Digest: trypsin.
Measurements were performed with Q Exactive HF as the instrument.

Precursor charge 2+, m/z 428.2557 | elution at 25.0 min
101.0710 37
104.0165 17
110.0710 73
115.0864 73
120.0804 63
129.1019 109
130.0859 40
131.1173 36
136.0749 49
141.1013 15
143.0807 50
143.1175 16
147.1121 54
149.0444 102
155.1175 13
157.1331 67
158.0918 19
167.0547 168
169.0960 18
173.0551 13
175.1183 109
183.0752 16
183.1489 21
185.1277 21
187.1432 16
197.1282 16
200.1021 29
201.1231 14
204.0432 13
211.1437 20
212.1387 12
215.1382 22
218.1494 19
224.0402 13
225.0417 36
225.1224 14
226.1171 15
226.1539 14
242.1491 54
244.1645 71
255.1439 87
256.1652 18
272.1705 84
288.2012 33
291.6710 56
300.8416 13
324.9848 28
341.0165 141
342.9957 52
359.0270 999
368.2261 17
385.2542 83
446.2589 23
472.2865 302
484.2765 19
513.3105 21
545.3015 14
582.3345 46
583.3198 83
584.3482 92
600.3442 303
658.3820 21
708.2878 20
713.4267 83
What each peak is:
mz,ion
600.3442,y5
472.2865,y4
175.1183,y1
255.1439,y2-NH3
272.1705,y2
713.4267,y6
583.3198,y5-NH3
385.2542,y3
115.0864,a2
291.6710,y5-H2O 2+
143.0807,b2
582.3345,y5-H2O
101.0710,Imm-Q
158.0918,y1-NH3
256.1652,b3
368.2261,y3-NH3
Top candidate: AAIQSLPR
Estimated confidence: 98%
Not ruled out: none in contention
Calculated mass: 854.4974 Da
Precursor error: -0.6 ppm
Share of listed intensity explained: 34%
Observed mass: 854.497 Da